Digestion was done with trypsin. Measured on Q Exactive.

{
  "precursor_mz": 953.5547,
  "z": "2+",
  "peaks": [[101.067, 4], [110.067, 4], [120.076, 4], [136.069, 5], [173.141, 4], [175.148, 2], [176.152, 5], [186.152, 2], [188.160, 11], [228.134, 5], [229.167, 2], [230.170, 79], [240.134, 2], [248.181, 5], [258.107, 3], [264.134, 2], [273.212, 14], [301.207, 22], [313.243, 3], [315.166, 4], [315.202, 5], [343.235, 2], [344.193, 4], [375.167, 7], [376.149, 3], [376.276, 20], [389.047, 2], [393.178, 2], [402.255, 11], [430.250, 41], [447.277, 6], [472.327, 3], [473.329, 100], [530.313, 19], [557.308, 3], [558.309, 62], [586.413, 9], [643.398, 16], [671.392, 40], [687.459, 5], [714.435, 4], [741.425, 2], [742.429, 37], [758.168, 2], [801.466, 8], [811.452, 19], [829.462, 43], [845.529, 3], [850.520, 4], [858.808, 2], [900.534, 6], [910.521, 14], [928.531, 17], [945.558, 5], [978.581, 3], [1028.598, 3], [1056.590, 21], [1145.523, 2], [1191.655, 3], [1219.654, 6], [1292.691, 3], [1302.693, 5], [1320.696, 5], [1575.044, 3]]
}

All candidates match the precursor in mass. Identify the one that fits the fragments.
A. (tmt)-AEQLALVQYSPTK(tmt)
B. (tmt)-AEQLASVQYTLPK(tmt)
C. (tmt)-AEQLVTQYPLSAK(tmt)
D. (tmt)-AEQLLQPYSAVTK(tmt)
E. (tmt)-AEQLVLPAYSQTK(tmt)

B, which is (tmt)-AEQLASVQYTLPK(tmt). Series b and y, matched ions: 6 for A, 16 for B, 5 for C, 5 for D and 5 for E.

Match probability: 0.99
Peak identities:
473.329 y2
230.170 tag ion
558.309 b3
829.462 b6
430.250 b2
671.392 b4
742.429 b5
301.207 b1
1056.590 b8
376.276 y1
530.313 a3
811.452 b6-H2O
928.531 b7
643.398 a4
273.212 a1
910.521 b7-H2O
402.255 a2
586.413 y3
801.466 a6
375.167 internal QYT-H2O
1219.654 b9
900.534 a7
1320.696 b10
687.459 y4
228.134 internal VQ
1302.693 b10-H2O
850.520 y5
714.435 a5
315.166 internal SVQ
1191.655 a9
978.581 y6
1028.598 a8
258.107 internal EQ
393.178 internal QYT